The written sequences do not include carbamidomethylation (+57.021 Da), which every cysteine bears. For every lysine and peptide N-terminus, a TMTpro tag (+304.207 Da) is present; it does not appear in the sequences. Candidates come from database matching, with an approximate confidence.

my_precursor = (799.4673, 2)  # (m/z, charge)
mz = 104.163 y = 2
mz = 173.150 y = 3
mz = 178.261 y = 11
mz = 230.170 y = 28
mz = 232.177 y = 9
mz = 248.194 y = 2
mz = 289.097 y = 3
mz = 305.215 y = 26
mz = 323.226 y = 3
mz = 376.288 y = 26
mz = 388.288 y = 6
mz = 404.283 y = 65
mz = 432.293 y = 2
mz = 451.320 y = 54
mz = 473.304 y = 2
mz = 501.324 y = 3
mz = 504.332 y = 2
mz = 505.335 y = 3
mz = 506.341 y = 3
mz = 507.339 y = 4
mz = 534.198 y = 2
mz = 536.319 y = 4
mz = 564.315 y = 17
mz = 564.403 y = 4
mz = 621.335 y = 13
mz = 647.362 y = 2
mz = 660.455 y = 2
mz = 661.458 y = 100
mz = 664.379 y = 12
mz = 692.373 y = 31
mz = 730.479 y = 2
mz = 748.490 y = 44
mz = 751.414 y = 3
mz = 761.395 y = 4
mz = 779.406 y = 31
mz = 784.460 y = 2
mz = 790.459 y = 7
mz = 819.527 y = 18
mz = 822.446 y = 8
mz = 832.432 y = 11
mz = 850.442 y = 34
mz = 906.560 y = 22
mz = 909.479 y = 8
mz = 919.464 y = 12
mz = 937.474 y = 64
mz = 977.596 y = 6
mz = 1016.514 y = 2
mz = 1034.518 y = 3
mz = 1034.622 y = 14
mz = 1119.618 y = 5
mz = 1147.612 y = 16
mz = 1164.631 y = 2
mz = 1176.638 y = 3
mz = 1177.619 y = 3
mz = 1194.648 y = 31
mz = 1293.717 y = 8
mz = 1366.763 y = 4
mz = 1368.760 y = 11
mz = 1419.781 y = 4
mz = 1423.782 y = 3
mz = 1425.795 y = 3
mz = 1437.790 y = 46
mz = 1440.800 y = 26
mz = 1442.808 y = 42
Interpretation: VCGASASPLK - 99%
Modifications: only the fixed ones | Calculated monoisotopic mass: 1596.9155 Da | Mass error: +2.9 ppm | Share of listed intensity explained: 75% | Bond coverage: 9 of 9 | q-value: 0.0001 | Organism: Mus musculus
Marked peaks:
mz = 104.163 y = 2 ion = ?
mz = 173.150 y = 3 ion = ?
mz = 178.261 y = 11 ion = ?
mz = 230.170 y = 28 ion = ?
mz = 232.177 y = 9 ion = ?
mz = 248.194 y = 2 ion = ?
mz = 289.097 y = 3 ion = internal-CGA
mz = 305.215 y = 26 ion = intact tag
mz = 323.226 y = 3 ion = ?
mz = 376.288 y = 26 ion = a1
mz = 388.288 y = 6 ion = ?
mz = 404.283 y = 65 ion = b1
mz = 432.293 y = 2 ion = ?
mz = 451.320 y = 54 ion = y1
mz = 473.304 y = 2 ion = ?
mz = 501.324 y = 3 ion = ?
mz = 504.332 y = 2 ion = ?
mz = 505.335 y = 3 ion = ?
mz = 506.341 y = 3 ion = ?
mz = 507.339 y = 4 ion = ?
mz = 534.198 y = 2 ion = ?
mz = 536.319 y = 4 ion = a2
mz = 564.315 y = 17 ion = b2
mz = 564.403 y = 4 ion = y2
mz = 621.335 y = 13 ion = b3
mz = 647.362 y = 2 ion = ?
mz = 660.455 y = 2 ion = ?
mz = 661.458 y = 100 ion = y3
mz = 664.379 y = 12 ion = a4
mz = 692.373 y = 31 ion = b4
mz = 730.479 y = 2 ion = y4-H2O
mz = 748.490 y = 44 ion = y4
mz = 751.414 y = 3 ion = a5
mz = 761.395 y = 4 ion = b5-H2O
mz = 779.406 y = 31 ion = b5
mz = 784.460 y = 2 ion = ?
mz = 790.459 y = 7 ion = p-H2O++
mz = 819.527 y = 18 ion = y5
mz = 822.446 y = 8 ion = a6
mz = 832.432 y = 11 ion = b6-H2O
mz = 850.442 y = 34 ion = b6
mz = 906.560 y = 22 ion = y6
mz = 909.479 y = 8 ion = a7
mz = 919.464 y = 12 ion = b7-H2O
mz = 937.474 y = 64 ion = b7
mz = 977.596 y = 6 ion = y7
mz = 1016.514 y = 2 ion = b8-H2O
mz = 1034.518 y = 3 ion = b8
mz = 1034.622 y = 14 ion = y8
mz = 1119.618 y = 5 ion = a9
mz = 1147.612 y = 16 ion = b9
mz = 1164.631 y = 2 ion = ?
mz = 1176.638 y = 3 ion = y9-H2O
mz = 1177.619 y = 3 ion = y9-NH3
mz = 1194.648 y = 31 ion = y9
mz = 1293.717 y = 8 ion = ?
mz = 1366.763 y = 4 ion = ?
mz = 1368.760 y = 11 ion = ?
mz = 1419.781 y = 4 ion = ?
mz = 1423.782 y = 3 ion = ?
mz = 1425.795 y = 3 ion = ?
mz = 1437.790 y = 46 ion = ?
mz = 1440.800 y = 26 ion = ?
mz = 1442.808 y = 42 ion = ?

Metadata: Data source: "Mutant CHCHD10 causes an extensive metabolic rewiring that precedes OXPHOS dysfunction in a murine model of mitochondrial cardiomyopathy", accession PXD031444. This sample is of Mus musculus origin. Recorded for this sample: material: heart. Digestion protease: trypsin. The measurements used Orbitrap Fusion Lumos as the mass spectrometer and HCD for fragmentation.